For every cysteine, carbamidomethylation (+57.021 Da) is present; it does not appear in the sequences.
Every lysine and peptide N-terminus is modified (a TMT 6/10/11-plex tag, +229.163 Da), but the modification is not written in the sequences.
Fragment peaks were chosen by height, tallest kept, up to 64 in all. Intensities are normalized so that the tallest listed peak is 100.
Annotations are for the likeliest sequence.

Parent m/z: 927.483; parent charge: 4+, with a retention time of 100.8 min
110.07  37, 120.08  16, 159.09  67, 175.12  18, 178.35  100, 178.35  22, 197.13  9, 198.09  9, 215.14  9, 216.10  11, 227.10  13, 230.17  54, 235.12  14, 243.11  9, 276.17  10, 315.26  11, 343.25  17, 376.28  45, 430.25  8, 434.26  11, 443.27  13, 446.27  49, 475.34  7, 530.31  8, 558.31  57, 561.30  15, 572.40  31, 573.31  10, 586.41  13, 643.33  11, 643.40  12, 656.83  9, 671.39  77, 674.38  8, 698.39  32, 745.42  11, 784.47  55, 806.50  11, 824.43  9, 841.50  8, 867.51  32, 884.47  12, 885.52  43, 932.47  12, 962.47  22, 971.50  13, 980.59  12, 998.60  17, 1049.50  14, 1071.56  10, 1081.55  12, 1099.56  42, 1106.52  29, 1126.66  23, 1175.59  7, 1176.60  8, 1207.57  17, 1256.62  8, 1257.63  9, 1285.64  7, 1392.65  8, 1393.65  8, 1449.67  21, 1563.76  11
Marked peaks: 175.12 [y1 +R], 276.17 [y2 +T], 446.27 [y4 +AV], 561.30 [y5 +D], 674.38 [y6 +L], 745.42 [y7 +A], 962.47 [y9 +GC], 1049.50 [y10 +S], 1106.52 [y11 +G], 1207.57 [y12 +T], 1392.65 [y15 +GGA], 1449.67 [y16 +G], 430.25 [b2 +EA], 558.31 [b3 +Q], 671.39 [b4 +L], 784.47 [b5 +L], 885.52 [b6 +T], 998.60 [b7 +L], 1126.66 [b8 +Q], 867.51 [b6-H2O], 980.59 [b7-H2O], 530.31 [a3], 643.40 [a4], 197.13 [int LT-H2O], 198.09 [int NT-H2O], 215.14 [int LT], 216.10 [int NT], 243.11 [int QN], 120.08 [imm(F)], 230.17 [cleaved tag], 1393.65 [y15 isotope]
Plausible peptides:
1) EAQLLTLQNTSEFDILVIGGGATGSGCALDAVTR (0.99)
PTMs: only the fixed ones
Chemical formula: C156[13C]4H265N42[15N]O55S
Calculated mass: 3705.9086 Da
Explained intensity: 52%
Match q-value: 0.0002
Protein: Glycerol-3-phosphate dehydrogenase, mitochondrial (GPD2, P43304)
Position in protein: 58-91
Protein's organism: Homo sapiens
Residues whose order the peaks leave open: E1-A2, N9-I18, G20-A22, G26-C27, A31-V32

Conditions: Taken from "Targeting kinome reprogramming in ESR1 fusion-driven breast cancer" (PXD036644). Species in the dataset: Homo sapiens and Mus musculus. Recorded for this sample: material: patient-derived xenograft tumor; clinical group: ER-positive breast cancer; fraction: 04. Protease: trypsin. These are HCD spectra acquired on LTQ Orbitrap.